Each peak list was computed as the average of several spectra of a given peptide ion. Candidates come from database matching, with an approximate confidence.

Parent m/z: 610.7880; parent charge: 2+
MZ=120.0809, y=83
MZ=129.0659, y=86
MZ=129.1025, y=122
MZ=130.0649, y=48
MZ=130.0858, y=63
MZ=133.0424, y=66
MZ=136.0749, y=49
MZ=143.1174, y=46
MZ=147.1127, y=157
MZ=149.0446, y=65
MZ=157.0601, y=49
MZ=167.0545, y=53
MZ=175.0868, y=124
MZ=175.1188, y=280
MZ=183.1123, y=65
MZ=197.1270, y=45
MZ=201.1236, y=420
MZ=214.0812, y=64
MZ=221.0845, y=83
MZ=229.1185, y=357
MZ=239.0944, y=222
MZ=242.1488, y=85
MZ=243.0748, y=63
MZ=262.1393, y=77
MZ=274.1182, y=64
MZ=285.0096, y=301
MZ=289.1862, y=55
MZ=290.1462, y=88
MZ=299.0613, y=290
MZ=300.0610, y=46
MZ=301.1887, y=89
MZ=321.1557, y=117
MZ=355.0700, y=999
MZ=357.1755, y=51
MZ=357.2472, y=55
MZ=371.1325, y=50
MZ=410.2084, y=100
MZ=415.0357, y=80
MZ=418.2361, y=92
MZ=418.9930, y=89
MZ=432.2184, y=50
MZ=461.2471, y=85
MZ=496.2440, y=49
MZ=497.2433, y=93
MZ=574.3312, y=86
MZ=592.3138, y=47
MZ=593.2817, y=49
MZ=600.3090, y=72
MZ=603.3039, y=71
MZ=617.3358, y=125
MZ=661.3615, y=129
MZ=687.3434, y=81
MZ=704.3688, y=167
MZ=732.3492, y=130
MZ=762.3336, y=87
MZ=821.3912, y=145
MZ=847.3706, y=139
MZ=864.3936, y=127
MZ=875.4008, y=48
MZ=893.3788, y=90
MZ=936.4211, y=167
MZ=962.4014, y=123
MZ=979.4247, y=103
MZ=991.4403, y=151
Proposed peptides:
1) GALDC[+57.0215]S[+43.0058]GVKDR | confident, 99%
Intensity explained: 20%; Cleavages seen: 8 of 10; Taxon: Escherichia coli; Order taken from the database: G1-A2, G7-V8
Peak assignments: 175.12 = y1, 290.15 = y2, 418.24 = y3, 574.33 = y5, 704.37 = y6, 864.39 = y7, 979.42 = y8, 129.07 = b2, 242.15 = b3, 357.18 = b4, 687.34 = y6-17, 847.37 = y7-17, 962.40 = y8-17, 133.04 = Imm-C(cam)

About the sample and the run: Material from Escherichia coli was analysed. Ion dissociation was performed by HCD.